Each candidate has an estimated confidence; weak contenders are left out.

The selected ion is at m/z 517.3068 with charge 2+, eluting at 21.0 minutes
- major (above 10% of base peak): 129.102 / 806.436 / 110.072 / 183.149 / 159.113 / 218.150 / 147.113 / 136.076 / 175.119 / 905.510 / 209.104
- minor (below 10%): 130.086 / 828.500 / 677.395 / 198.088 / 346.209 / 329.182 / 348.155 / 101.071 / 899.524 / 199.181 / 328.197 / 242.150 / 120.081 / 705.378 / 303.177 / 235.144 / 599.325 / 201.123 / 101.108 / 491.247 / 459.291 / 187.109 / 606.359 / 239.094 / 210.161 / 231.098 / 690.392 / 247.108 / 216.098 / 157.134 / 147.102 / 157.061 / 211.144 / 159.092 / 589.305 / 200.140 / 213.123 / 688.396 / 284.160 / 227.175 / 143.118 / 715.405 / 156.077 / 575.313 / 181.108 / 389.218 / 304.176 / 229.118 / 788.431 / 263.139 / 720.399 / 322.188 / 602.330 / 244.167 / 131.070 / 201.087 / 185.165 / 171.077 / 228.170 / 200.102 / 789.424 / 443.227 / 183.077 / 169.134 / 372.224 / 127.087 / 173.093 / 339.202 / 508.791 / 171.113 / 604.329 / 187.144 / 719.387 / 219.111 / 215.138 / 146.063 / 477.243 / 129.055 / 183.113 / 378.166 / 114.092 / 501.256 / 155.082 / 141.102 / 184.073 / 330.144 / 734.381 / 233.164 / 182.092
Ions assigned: y1 +K (147.113); y2 +A (218.150); y3 +Q (346.209); y4 +L (459.291); y5 +F (606.359); y6 +A (677.395); y6^2 (339.202); y7 +E (806.436); y8 +V (905.510); b2 +KV (228.170); b5 +EAF (575.313); b6 +L (688.396); y1-H2O (129.102); y1-NH3 (130.086); y2-H2O (200.140); y2-NH3 (201.123); y3-H2O (328.197); y3-NH3 (329.182); y7-H2O (788.431); y7-NH3 (789.424); b2-H2O (210.161); b2-NH3 (211.144); a1 (101.108); precursor-NH3^2 (508.791); int(EAF-H2O) (330.144); int(EAF) (348.155); int(FLQ) (389.218); imm(Q) (101.071); imm(F) (120.081)
ID: KVEAFLQAK
Match probability: 0.99
Theoretical neutral mass: 1032.5968 Da
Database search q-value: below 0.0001
Protein's organism: Chlamydomonas reinhardtii
Neutral mass: 1032.599 Da
Order not shown by the fragments: none

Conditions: The sample analysed here came from Chlamydomonas reinhardtii. The sample: strain: 21gr (CC-1690, mt+); genotype: wild type; material: cilia. Proteins were proteolysed with trypsin. Mass spectrometer Q Exactive HF, fragmentation HCD.